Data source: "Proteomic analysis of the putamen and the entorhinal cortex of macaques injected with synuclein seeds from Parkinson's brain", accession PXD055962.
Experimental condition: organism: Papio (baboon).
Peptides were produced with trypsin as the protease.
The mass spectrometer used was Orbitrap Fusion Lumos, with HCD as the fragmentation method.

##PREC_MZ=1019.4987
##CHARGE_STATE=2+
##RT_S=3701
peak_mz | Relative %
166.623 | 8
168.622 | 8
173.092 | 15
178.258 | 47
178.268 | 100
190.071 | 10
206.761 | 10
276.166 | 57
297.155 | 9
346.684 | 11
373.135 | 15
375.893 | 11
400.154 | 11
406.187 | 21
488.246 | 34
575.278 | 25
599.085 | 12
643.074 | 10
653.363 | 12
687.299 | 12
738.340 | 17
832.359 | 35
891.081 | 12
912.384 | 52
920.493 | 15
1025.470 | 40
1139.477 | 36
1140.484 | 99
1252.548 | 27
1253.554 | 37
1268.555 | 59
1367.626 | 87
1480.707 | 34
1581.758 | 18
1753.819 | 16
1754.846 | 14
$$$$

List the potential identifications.
1. TAIGNTLVQDIC[Propionamide]YSPDTR, good, 90%

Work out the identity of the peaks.
b2 = 173.092, y2 = 276.166, y4 = 488.246, y5 = 575.278, b7-18 = 653.363, y6 = 738.340, y7 = 912.384, y8 = 1025.470, y10 = 1268.555, y11 = 1367.626, y12 = 1480.707, y13 = 1581.758

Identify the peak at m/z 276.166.
m/z 276.166 = y2; the last 2 residues (TR), charge 1+.